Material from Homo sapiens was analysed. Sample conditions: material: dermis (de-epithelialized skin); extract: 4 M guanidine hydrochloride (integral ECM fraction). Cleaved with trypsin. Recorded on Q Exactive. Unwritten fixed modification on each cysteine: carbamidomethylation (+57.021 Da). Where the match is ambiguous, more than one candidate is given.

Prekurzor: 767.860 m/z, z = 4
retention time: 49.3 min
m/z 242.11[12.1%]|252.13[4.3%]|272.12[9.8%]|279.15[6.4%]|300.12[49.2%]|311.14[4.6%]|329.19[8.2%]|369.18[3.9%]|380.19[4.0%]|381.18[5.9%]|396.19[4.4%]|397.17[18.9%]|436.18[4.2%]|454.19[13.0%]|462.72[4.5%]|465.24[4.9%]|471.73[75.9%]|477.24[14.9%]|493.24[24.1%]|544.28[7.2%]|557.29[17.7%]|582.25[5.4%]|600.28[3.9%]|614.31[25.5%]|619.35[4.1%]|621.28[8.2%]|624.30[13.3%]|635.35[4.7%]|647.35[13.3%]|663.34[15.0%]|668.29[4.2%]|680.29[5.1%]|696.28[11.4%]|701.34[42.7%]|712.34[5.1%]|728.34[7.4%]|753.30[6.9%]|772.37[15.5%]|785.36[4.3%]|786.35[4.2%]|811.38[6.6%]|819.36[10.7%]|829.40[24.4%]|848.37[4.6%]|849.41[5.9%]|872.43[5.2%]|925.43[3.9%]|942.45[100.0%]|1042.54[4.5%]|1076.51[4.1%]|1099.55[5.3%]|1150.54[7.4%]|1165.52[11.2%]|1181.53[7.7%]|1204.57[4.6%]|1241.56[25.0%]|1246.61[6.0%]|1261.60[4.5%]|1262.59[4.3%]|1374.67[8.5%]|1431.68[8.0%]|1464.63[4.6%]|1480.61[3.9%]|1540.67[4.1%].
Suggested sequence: GLP[Oxidation]GPPGAPGPQGFQGPP[Oxidation]GEP[Oxidation]GEP[Oxidation]GASGPMGPR (15%) or GLPGPP[Oxidation]GAPGPQGFQGPP[Oxidation]GEP[Oxidation]GEP[Oxidation]GASGPMGPR (15%) or GLPGPPGAP[Oxidation]GPQGFQGPP[Oxidation]GEP[Oxidation]GEP[Oxidation]GASGPMGPR (5%)
The site of the modification is ambiguous.
Measured neutral mass: 3067.411 Da
Peaks accounted for, taking the likeliest candidate:
- y3, 329.19
- y5, 557.29
- y5++, 279.15
- y6, 614.31
- y7, 701.34
- y8, 772.37
- y9, 829.40
- y10, 942.45
- y10++, 471.73
- y13, 1241.56
- y13++, 621.28
- y16, 1540.67
- y17++, 819.36
- b8, 663.34
- b12, 1042.54
- b13, 1099.55
- b14, 1246.61
- b15, 1374.67
- b16, 1431.68
- y9-H2O, 811.38
- y10-NH3, 925.43
- y10-H2O++, 462.72
- a8, 635.35
- internal P[Oxidation]GA, 242.11
- internal GPP, 252.13
- internal P[Oxidation]GE, 300.12
- internal PGPQ, 380.19
- internal QGPP[Oxidation], 396.19
- internal PP[Oxidation]GE, 397.17
- internal PPGAPG, 477.24
- internal P[Oxidation]GPPGA, 493.24